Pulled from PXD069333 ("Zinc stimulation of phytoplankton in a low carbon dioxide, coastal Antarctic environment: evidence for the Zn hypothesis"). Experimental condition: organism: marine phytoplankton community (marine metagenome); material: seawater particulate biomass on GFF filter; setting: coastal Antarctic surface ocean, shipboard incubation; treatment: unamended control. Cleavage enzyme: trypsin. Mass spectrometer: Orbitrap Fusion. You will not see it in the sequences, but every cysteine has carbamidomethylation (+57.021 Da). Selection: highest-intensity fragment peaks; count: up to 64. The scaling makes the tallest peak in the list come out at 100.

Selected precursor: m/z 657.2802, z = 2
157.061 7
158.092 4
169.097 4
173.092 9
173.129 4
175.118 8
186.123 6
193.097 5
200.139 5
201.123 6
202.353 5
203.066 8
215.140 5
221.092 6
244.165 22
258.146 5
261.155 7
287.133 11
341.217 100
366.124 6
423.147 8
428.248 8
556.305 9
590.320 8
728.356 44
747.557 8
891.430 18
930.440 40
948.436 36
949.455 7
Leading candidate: SDYGYGDAGSPPK
Confidence: strong
PTMs: none; Chemical formula: C57H80N14O22; Error: -8.6 ppm; Cleavages seen: 8 of 12; Measured neutral mass: 1312.546 Da; Order not shown by the fragments: S1-D2, G6-D7, A8-G9, P12-K13
Ion assignments:
157.061 7 ?
158.092 4 ?
169.097 4 ?
173.092 9 ?
173.129 4 ?
175.118 8 ?
186.123 6 ?
193.097 5 int(YG-CO)
200.139 5 ?
201.123 6 ?
202.353 5 ?
203.066 8 b2
215.140 5 ?
221.092 6 int(YG)
244.165 22 y2
258.146 5 ?
261.155 7 ?
287.133 11 ?
341.217 100 y3
366.124 6 b3
423.147 8 b4
428.248 8 y4
556.305 9 y6
590.320 8 ?
728.356 44 y8
747.557 8 ?
891.430 18 y9
930.440 40 y10-H2O
948.436 36 y10
949.455 7 ?